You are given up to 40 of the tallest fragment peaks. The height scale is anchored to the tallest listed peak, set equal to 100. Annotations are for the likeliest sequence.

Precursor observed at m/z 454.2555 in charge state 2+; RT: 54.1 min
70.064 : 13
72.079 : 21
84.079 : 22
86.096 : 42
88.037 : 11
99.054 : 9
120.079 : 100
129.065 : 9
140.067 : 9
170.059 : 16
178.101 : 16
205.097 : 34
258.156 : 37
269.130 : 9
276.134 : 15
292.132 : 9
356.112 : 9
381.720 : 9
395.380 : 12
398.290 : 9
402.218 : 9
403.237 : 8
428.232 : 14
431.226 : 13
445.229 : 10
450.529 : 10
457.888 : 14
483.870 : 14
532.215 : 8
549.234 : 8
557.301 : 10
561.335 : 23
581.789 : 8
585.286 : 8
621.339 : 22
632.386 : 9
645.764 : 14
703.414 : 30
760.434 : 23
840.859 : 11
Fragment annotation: 72.079 is immonium V; 84.079 is immonium K-NH3; 86.096 is immonium L/I; 120.079 is immonium F; 129.065 is int(GA); 205.097 is b2; 276.134 is b3; 561.335 is y5; 632.386 is y6; 703.414 is y7; 760.434 is y8
Top candidate: FGAAMALVK, high
Modifications: none
Formula: C42H70N10O10S
Precursor neutral mass: 906.496 Da
Residues whose order the peaks leave open: M5-K9

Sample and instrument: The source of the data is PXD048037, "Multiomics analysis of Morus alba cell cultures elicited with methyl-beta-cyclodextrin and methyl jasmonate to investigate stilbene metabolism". Organism of origin: Morus alba. Recorded for this sample: material: suspension culture cells; extract: total protein, phenol extraction, tryptic digest. Proteins were proteolysed with trypsin. Precursors were fragmented using CID; instrument: 6550 iFunnel Q-TOF LC/MS.